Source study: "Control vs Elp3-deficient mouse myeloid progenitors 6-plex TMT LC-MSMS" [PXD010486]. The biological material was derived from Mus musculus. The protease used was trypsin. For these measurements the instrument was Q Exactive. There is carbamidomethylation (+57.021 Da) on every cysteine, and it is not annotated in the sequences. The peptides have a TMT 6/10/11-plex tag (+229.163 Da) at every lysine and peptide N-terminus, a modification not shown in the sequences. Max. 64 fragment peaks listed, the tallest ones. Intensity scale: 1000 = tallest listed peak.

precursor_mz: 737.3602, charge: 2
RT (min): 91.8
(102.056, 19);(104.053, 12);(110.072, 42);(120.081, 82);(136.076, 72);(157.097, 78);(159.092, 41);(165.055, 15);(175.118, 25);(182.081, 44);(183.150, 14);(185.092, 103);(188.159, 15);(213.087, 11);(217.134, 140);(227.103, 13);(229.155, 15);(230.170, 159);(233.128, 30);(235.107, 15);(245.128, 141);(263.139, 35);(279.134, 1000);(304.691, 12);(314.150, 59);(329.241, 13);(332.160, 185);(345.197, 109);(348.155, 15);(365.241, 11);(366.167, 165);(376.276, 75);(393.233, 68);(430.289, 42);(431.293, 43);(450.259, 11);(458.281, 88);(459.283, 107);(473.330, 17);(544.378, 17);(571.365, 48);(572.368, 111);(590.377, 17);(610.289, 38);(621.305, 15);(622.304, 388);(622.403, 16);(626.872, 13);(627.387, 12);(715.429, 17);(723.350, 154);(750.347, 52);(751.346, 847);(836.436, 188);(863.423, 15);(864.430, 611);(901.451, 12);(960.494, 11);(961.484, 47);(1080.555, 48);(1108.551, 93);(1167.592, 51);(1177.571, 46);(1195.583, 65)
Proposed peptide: YGGDEIPFSPY (secure, 99%)
Modifications: only the fixed ones
Precursor mass error: +2.2 ppm
Matched intensity: 81%
Cleavages seen: 9 of 10
Species: Mus musculus
Neutral mass: 1472.706 Da
Cleavage: one end was not made by the enzyme
Fragment assignments: y1 (182.081), y2 (279.134), y3 (366.167), y5 (610.289), b1 (393.233), b2 (450.259), b4 (622.304), b5 (751.346), b6 (864.430), b7 (961.484), b8 (1108.551), b9 (1195.583), y3-H2O (348.155), b9-H2O (1177.571), a1 (365.241), a5 (723.350), a6 (836.436), a8 (1080.555), a9 (1167.592), SP-CO internal (157.097), SP internal (185.092), PF-CO internal (217.134), FS internal (235.107), PF internal (245.128), PFS-H2O internal (314.150), PFS internal (332.160), imm(E) (102.056), imm(F) (120.081), imm(Y) (136.076), tag ion (230.170)